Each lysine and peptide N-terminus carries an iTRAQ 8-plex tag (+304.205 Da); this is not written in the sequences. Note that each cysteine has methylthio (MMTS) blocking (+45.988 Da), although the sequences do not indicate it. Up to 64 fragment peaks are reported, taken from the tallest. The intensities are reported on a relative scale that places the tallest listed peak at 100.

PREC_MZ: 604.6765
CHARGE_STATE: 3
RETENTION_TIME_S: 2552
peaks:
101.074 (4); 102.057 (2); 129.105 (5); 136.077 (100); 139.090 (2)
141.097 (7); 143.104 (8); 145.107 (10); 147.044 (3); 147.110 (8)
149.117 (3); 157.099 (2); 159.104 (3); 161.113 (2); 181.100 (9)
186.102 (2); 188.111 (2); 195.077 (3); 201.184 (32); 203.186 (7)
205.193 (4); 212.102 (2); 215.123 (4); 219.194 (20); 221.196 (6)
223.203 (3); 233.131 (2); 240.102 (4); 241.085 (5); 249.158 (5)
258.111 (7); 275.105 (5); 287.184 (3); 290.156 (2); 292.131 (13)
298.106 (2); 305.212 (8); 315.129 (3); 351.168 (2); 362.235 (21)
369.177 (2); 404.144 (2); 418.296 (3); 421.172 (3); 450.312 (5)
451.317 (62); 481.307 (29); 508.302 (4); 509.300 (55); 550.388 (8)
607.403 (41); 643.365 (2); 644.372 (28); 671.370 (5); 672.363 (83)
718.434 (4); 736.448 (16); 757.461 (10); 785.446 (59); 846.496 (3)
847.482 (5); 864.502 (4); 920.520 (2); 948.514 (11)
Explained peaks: 136.077: immonium Y, 292.131: internal YQ, 305.212: tag ion, 315.129: internal QEG, 362.235: b1, 421.172: internal YQE, 451.317: y1, 481.307: a2, 509.300: b2, 550.388: y2, 607.403: y3, 643.365: y8-H2O++, 644.372: a3, 672.363: b3, 718.434: y4-H2O, 736.448: y4, 785.446: b4, 846.496: y5-H2O, 847.482: y5-NH3, 864.502: y5, 920.520: a5, 948.514: b5
First choice: GFYIYQEGVK (confidence 99%)
Modified residues: only the fixed ones
Molecular formula: C72[13C]14H130N18[15N]2O22
Theoretical neutral mass: 1811.0079 Da
Backbone bonds with an ion: 9 of 9
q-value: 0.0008
Taxon: Homo sapiens
Observed mass: 1811.008 Da
Residues the ladder does not order: none

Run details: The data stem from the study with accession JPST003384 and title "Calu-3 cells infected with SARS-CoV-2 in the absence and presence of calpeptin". organism=Homo sapiens. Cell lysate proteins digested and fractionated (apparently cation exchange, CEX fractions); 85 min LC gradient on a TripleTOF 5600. Conditions of this sample: strain: Calu-3; material: cells. Digestion was done with trypsin. The mass spectrometer was TripleTOF 5600.